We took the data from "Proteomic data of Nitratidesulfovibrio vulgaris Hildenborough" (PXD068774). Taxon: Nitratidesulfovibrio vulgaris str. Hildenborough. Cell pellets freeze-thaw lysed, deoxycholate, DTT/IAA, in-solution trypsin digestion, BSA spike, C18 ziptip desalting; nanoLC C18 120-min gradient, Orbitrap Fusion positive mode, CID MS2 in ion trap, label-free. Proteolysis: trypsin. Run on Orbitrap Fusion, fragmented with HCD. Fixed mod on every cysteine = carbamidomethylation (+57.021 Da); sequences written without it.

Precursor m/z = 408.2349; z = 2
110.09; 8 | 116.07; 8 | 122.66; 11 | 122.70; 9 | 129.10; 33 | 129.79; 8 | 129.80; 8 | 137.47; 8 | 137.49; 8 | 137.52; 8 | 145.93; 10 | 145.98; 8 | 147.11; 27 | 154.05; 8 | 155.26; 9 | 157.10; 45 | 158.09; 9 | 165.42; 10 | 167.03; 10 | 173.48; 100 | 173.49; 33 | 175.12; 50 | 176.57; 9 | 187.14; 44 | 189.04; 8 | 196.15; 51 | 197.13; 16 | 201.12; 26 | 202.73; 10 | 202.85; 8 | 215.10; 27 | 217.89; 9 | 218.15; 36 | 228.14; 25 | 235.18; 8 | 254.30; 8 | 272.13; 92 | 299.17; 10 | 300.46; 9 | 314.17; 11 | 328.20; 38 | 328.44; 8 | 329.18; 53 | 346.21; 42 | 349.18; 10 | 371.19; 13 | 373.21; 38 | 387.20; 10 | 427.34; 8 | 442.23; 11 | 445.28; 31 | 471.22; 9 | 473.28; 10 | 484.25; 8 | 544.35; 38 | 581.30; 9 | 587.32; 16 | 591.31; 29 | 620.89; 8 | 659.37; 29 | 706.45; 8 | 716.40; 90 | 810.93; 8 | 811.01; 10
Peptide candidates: {"VGDVVQAK": "99%"}
Formula: C35H62N10O12
Monoisotopic mass: 814.4549 Da
Precursor mass error: +0.5 ppm
Protein's organism: Nitratidesulfovibrio vulgaris
Observed mass: 814.455 Da
Annotated peaks: 129.10 a2 | 147.11 y1 | 157.10 b2 | 201.12 y2-NH3 | 215.10 int(DV) | 218.15 y2 | 228.14 int(VQ) | 272.13 b3 | 299.17 int(VQA) | 314.17 int(DVV) | 328.20 y3-H2O | 329.18 y3-NH3 | 346.21 y3 | 371.19 b4 | 442.23 int(DVVQ) | 445.28 y4 | 544.35 y5 | 659.37 y6 | 716.40 y7